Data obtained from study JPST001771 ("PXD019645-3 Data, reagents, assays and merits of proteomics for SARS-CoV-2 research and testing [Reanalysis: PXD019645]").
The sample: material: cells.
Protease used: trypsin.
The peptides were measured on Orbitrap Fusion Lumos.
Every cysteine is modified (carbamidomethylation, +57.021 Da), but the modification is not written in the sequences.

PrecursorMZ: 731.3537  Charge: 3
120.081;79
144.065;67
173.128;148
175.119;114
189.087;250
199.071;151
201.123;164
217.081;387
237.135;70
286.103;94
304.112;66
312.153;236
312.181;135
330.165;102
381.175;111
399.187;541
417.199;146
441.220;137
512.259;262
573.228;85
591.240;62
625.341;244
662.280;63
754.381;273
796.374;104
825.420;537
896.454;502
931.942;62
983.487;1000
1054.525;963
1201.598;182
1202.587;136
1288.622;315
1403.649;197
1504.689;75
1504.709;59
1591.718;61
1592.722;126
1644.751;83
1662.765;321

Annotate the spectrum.
ion	m/z
immonium F	120.081
int. LS-CO	173.128
y1	175.119
a2	189.087
b2-H2O	199.071
int. LS	201.123
b2	217.081
int. STD-H2O	286.103
int. STD	304.112
b3-H2O	312.153
y2	312.181
b3	330.165
b4-H2O	399.187
b4	417.199
y3	441.220
y4	512.259
y5	625.341
y6	754.381
y15^2	796.374
y7	825.420
y8	896.454
y18^2	931.942
y9	983.487
y10	1054.525
y11	1201.598
y12	1288.622
y13	1403.649
y14	1504.709
y15	1591.718
y16-H2O	1644.751
y16	1662.765

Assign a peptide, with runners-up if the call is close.
* DTLSIASTDSFASAAELAEHR (99%)